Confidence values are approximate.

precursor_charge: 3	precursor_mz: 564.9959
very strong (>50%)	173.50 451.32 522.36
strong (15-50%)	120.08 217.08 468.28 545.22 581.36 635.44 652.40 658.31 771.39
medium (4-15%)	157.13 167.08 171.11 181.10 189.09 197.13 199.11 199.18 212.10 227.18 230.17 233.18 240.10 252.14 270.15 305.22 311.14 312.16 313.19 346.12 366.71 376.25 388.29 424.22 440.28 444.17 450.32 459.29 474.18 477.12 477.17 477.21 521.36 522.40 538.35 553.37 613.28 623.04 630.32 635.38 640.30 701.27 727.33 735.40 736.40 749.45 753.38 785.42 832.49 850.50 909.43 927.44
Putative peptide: TDEQALLSSILAK[TMTpro]
Estimated confidence: confident
Calculated mass: 1691.9630 Da
Mass error: +1.7 ppm
Intensity explained: 49%
Backbone bonds with an ion: 9 of 12
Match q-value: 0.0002
Source protein: Ragulator complex protein LAMTOR1 (Lamtor1, Q9CQ22)
Position in protein: 48-60
Measured neutral mass: 1691.966 Da
Stretches of unproven order: T1-D2, S8-I10
Assigned peaks:
y2	522.36
y1	451.32
y3	635.44
b6	658.31
b7	771.39
b2	217.08
b5	545.22
whole tag	305.22
b3	346.12
b6-H2O	640.30
b4	474.18
b7-H2O	753.38
b9-H2O	927.44
internal-DEQA	444.17
a2	189.09
internal-QAL	313.19
internal-LL-CO	199.18
internal-LL	227.18

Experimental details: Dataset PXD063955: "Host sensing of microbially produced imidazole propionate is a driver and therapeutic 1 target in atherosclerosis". Sample source (organism): Mus musculus. Proteins were proteolysed with trypsin. Acquisition: HCD on Orbitrap Fusion.